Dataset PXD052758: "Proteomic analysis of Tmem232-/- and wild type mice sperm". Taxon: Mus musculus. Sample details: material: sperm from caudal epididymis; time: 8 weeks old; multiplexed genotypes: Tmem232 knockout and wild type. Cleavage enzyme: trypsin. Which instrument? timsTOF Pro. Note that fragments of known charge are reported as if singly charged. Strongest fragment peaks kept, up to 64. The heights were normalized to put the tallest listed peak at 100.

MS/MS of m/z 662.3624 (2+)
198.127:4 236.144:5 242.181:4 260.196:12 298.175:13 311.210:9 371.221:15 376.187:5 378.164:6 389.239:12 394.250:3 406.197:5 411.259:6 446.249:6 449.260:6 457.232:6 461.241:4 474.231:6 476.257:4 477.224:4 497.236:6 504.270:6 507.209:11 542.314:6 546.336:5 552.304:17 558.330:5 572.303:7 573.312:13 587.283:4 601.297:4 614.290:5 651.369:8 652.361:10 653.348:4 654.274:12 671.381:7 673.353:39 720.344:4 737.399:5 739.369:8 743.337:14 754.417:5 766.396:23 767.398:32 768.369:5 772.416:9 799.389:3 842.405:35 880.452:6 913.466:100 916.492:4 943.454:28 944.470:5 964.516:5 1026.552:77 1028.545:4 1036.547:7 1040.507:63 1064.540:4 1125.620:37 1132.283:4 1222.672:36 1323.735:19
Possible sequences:
1) TPVLFDVYEIK [very strong]
Backbone bonds with an ion: 9 of 10
Organism: Mus musculus
Neutral mass: 1322.710 Da
Peak assignments:
198.127 4 unassigned
236.144 5 unassigned
242.181 4 unassigned
260.196 12 y2
298.175 13 b3
311.210 9 unassigned
371.221 15 unassigned
376.187 5 internal-LFD
378.164 6 internal-DVY
389.239 12 y3
394.250 3 unassigned
406.197 5 internal-YEI
411.259 6 b4
446.249 6 unassigned
449.260 6 unassigned
457.232 6 y7++
461.241 4 unassigned
474.231 6 unassigned
476.257 4 unassigned
477.224 4 unassigned
497.236 6 unassigned
504.270 6 unassigned
507.209 11 internal-DVYE
542.314 6 unassigned
546.336 5 unassigned
552.304 17 y4
558.330 5 b5
572.303 7 internal-PVLFD
573.312 13 unassigned
587.283 4 unassigned
601.297 4 unassigned
614.290 5 unassigned
651.369 8 y5
652.361 10 unassigned
653.348 4 parent-H2O++
654.274 12 unassigned
671.381 7 unassigned
673.353 39 b6
720.344 4 unassigned
737.399 5 unassigned
739.369 8 unassigned
743.337 14 unassigned
754.417 5 b7-H2O
766.396 23 y6
767.398 32 unassigned
768.369 5 unassigned
772.416 9 b7
799.389 3 unassigned
842.405 35 unassigned
880.452 6 unassigned
913.466 100 y7
916.492 4 unassigned
943.454 28 unassigned
944.470 5 unassigned
964.516 5 unassigned
1026.552 77 y8
1028.545 4 unassigned
1036.547 7 unassigned
1040.507 63 unassigned
1064.540 4 b9
1125.620 37 y9
1132.283 4 unassigned
1222.672 36 y10
1323.735 19 unassigned